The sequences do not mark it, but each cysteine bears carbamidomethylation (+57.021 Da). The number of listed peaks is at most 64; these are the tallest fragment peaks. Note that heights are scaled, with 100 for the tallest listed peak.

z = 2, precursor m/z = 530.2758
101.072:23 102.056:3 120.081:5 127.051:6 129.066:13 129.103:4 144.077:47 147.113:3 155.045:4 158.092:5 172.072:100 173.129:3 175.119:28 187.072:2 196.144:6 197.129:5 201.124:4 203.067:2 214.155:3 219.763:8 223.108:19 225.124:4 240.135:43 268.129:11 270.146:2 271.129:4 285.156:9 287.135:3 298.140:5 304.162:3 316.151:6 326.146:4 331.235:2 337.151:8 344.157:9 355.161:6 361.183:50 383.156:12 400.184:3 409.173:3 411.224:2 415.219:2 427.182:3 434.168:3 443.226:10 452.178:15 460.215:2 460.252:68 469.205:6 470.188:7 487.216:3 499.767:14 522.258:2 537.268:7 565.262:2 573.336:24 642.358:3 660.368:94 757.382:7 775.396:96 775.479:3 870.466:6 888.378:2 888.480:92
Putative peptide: [+43.0058]-QLDSIVGER
Estimated probability: 0.70
Other possibilities: none of these [0.30]
Precursor neutral mass: 1058.537 Da
What each peak is: {"imm. Q": 101.07, "imm. E": 102.06, "a1+": 144.08, "y1-NH3+": 158.09, "b1+": 172.07, "internal-SI-CO": 173.13, "y1+": 175.12, "internal-GE": 187.07, "internal-SI": 201.12, "internal-DS": 203.07, "b2-NH3+": 268.13, "b2+": 285.16, "y2-NH3+": 287.14, "internal-LDS-H2O": 298.14, "y2+": 304.16, "internal-LDS": 316.15, "y3-NH3+": 344.16, "y3+": 361.18, "b3-NH3+": 383.16, "b3+": 400.18, "internal-DSIV": 415.22, "y4-NH3+": 443.23, "y4+": 460.25, "b4-H2O+": 469.21, "b4-NH3+": 470.19, "b4+": 487.22, "y5+": 573.34, "y6-H2O+": 642.36, "y6+": 660.37, "y7-H2O+": 757.38, "y7+": 775.40, "y8-H2O+": 870.47, "y8+": 888.48}

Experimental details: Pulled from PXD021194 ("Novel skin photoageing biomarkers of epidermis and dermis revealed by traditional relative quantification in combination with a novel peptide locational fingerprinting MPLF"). Sample organism: Homo sapiens. The sample: material: skin epidermis. The peptides result from digestion with trypsin. Peptides were fragmented with HCD and the spectra were recorded on Q Exactive.